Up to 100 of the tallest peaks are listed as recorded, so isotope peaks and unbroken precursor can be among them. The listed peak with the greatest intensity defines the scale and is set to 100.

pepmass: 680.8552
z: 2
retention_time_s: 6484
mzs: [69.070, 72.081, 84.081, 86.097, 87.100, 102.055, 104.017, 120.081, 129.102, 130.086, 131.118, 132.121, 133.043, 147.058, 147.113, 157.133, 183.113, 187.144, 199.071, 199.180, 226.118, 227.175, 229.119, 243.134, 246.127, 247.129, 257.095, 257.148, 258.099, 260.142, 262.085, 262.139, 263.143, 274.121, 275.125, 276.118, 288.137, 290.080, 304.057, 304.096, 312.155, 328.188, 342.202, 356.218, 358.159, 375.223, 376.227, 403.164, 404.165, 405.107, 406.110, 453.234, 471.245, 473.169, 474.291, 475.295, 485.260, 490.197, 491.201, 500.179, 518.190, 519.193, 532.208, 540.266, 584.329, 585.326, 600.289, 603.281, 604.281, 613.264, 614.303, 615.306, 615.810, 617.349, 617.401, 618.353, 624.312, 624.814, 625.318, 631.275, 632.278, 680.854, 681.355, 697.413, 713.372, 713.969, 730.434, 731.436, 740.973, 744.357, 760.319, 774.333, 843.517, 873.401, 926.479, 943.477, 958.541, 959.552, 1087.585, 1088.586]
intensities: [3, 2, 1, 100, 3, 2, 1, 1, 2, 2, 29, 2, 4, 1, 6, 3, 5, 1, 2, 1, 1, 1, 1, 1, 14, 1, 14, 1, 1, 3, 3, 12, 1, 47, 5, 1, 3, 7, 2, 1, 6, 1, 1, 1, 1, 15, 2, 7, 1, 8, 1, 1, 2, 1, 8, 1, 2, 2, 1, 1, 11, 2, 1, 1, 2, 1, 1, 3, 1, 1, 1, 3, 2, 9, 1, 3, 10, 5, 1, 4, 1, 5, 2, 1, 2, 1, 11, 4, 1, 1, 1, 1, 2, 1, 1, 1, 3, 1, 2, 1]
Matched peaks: y1 (147.11), y2 (262.14), y3 (375.22), y4 (474.29), y5 (617.35), y6 (730.43), y7 (843.52), y8 (958.54), y9 (1087.59), y10 2+ (624.31), b2 (274.12), b3 (403.16), b4 (518.19), b5 (631.28), b6 (744.36), y1-H2O (129.10), y1-NH3 (130.09), y10-H2O 2+ (615.31), b4-H2O (500.18), b5-H2O (613.26), a2 (246.13), a4 (490.20), a5 (603.28), precursor 2+ (680.85), int(IL-CO) (199.18), int(IL) (227.18), int(DI) (229.12), int(E[Methyl]V) (243.13), int(LE[Methyl]) (257.15), int(C[Carbamidomethyl]E-CO) (262.09), int(C[Carbamidomethyl]E) (290.08), int(VLD) (328.19), int(DIL) (342.20), int(LE[Methyl]V) (356.22), int(EDI) (358.16), int(C[Carbamidomethyl]ED) (405.11), int(EDIL) (471.25), int(DILE[Methyl]) (485.26), V immonium (72.08), K-NH3 immonium (84.08), L/I immonium (86.10), E immonium (102.06), C(cam) immonium (133.04), L/I immonium iso1 (87.10), a2 iso1 (247.13), y2 iso1 (263.14), b2 iso1 (275.13), y3 iso1 (376.23), b3 iso1 (404.17), int(C[Carbamidomethyl]ED) iso1 (406.11), y4 iso1 (475.30), a4 iso1 (491.20), b4 iso1 (519.19), a5 iso1 (604.28), y10-H2O 2+ iso1 (615.81), y5 iso1 (618.35), y10 2+ iso1 (624.81), y10 2+ iso2 (625.32), b5 iso1 (632.28), precursor 2+ iso1 (681.36), y6 iso1 (731.44), y8 iso1 (959.55), y9 iso1 (1088.59)
Leading candidate: IC[Carbamidomethyl]EDILE[Methyl]VLDK (strong)
Modifications: carbamidomethylation on C2 and methylation on E7; Molecular formula: C59H101N13O21S; Monoisotopic mass: 1359.6956 Da; Mass error: +0.2 ppm; Bond coverage: 10 of 10; Protein match: Protein BMH2 (CNAG_05235, J9VS17); Taxon: Cryptococcus neoformans

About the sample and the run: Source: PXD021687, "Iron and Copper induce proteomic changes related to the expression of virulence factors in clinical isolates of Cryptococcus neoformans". The sample was sourced from Cryptococcus neoformans VNI. Recorded for this sample: strain: clinical isolate 2807 (VNI); material: cytoplasmic protein extract of yeast cells; medium: minimal medium. The digesting enzyme was trypsin. The experiment used Q Exactive HF as its mass spectrometer.